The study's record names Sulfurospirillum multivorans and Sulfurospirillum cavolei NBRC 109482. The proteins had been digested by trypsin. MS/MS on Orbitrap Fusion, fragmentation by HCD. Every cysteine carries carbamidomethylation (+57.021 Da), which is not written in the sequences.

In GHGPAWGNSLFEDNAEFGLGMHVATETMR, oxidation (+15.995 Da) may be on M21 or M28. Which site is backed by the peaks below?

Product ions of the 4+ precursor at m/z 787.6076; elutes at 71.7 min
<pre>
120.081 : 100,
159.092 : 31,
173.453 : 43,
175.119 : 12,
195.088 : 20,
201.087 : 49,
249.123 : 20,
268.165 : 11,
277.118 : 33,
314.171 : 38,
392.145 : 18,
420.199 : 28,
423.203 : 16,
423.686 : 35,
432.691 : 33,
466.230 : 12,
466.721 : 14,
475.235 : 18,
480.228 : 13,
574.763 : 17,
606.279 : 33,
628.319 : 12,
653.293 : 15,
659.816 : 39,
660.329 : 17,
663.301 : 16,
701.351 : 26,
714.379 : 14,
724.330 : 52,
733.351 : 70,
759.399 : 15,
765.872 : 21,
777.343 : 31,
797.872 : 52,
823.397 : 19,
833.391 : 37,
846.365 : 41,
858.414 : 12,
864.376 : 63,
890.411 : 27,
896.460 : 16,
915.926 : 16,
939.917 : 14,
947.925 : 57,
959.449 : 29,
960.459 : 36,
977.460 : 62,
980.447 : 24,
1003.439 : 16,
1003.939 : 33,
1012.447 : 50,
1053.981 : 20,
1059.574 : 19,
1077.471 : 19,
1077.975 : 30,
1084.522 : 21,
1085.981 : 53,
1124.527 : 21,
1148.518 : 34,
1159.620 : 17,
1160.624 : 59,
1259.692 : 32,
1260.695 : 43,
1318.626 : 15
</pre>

The modification is assigned to M28: GHGPAWGNSLFEDNAEFGLGMHVATETM[Oxidation]R. Ion evidence (y3 at 423.203, y7 at 823.397 and y8 at 960.459) fits M28, not M21.

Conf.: 0.99
Peaks accounted for: immonium F = 120.081 | immonium W = 159.092 | y1 = 175.119 | b2 = 195.088 | int AE = 201.087 | int FE-CO = 249.123 | int FE = 277.118 | int FED = 392.145 | b5 = 420.199 | y3 = 423.203 | b9-H2O 2+ = 423.686 | b9 2+ = 432.691 | b10-H2O 2+ = 480.228 | y10 2+ = 574.763 | b6 = 606.279 | y5 = 653.293 | y12 2+ = 659.816 | y6-CH4SO = 660.329 | b7 = 663.301 | y13-CH4SO 2+ = 701.351 | y6 = 724.330 | y13 2+ = 733.351 | y7-CH4SO = 759.399 | y14-CH4SO 2+ = 765.872 | b8 = 777.343 | y14 2+ = 797.872 | y7 = 823.397 | y15 2+ = 833.391 | b9-H2O = 846.365 | y16-CH4SO 2+ = 858.414 | b9 = 864.376 | y16 2+ = 890.411 | y8-CH4SO = 896.460 | y17-CH4SO 2+ = 915.926 | y17 2+ = 947.925 | b10-H2O = 959.449 | y8 = 960.459 | b10 = 977.460 | y18-CH4SO 2+ = 980.447 | y18-H2O 2+ = 1003.439 | y18-NH3 2+ = 1003.939 | y18 2+ = 1012.447 | y19-CH4SO 2+ = 1053.981 | y19-NH3 2+ = 1077.471 | y19-NH3 2+ iso1 = 1077.975 | y10-CH4SO = 1084.522 | y19 2+ = 1085.981 | b11 = 1124.527 | y10 = 1148.518 | y12 = 1318.626